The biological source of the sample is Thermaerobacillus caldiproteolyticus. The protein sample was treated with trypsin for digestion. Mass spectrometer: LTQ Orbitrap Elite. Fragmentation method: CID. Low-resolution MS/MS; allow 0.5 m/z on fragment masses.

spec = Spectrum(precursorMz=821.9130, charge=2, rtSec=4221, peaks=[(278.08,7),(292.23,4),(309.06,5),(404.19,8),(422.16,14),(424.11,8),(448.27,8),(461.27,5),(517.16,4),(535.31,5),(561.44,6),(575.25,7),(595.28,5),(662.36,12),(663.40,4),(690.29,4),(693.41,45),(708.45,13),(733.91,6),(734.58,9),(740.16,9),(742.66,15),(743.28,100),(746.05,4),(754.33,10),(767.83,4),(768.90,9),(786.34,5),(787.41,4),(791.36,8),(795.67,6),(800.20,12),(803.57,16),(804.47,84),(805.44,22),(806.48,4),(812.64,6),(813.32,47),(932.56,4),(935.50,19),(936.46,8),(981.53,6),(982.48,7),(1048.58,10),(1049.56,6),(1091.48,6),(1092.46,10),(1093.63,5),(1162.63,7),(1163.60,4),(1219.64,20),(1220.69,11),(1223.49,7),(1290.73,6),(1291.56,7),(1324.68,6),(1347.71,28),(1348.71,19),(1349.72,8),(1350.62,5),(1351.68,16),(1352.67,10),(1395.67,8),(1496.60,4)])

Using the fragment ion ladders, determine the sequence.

Precursor record: m/z 821.9130 | charge 2+ | neutral mass 1641.811 Da.

The y ladder begins at 19.018 (water plus a proton) and is read from the C-terminus:
y ion 448.27: +429.25 = an unresolved gap
y ion 561.44: +113.17 = L/I
y ion 662.36: +100.92 = T
y ion 935.50: +273.14 = a gap, perhaps C(+57.02) + L/I, or S + W
y ion 1048.58: +113.08 = L/I
y ion 1162.63: +114.05 = N
y ion 1219.64: +57.01 = G
y ion 1290.73: +71.09 = A
y ion 1347.71: +56.98 = G
The whole peptide (MH+) lies 295.11 above the last y ion, matching an unresolved gap

b series | from N-terminus | start H+ (1.007):
b ion 424.11: +423.10 = an unresolved gap
b ion 595.28: +171.17 = a gap, perhaps G + N
b ion 708.45: +113.17 = L/I
b ion 981.53: +273.08 = a gap, perhaps C(+57.02) + L/I, or S + W
b ion 1324.68: +343.15 = an unresolved gap
b ion 1395.67: +70.99 = A
b ion 1496.60: +100.93 = T
From the final b ion to the whole peptide (MH+ minus water): 128.21 = K/Q

Given the precursor mass, the b ion at 1324.68 and the y ion at 448.27 break bonds that are 129.12 apart: E

Together the steps give [295.11]GAGNL[273.08]TLEAT(K/Q), with each open stretch written as its mass. Leu and Ile weigh the same, so both are written L.

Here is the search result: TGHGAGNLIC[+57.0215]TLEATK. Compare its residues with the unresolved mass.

295.11 = TGH (calculated 295.128)
273.08 = IC[+57.0215] (calculated 273.115)
Peptide mass: 1641.814 Da (calculated).

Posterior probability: 99%
Peak annotations: 743.28 (y14 2+), 804.47 (b9-NH3 or y7-H2O), 813.32 (precursor-H2O 2+), 1347.71 (y13), 1219.64 (y11), 935.50 (y8), 1348.71 (y13 13C), 803.57 (b9-H2O), 708.45 (b8), 662.36 (y6), 1220.69 (y11 13C), 1048.58 (y9), 424.11 (b5), 936.46 (y8 13C), 1395.67 (b14), 448.27 (y4), 1162.63 (y10), 278.08 (b3-H2O), 981.53 (b10), 1049.56 (y9 13C), 561.44 (y5), 733.91 (y14-H2O 2+), 1324.68 (b13), 1290.73 (y12), 595.28 (b7), 1496.60 (b15), 663.40 (y6 13C), 690.29 (b8-H2O), 1163.60 (y10 13C)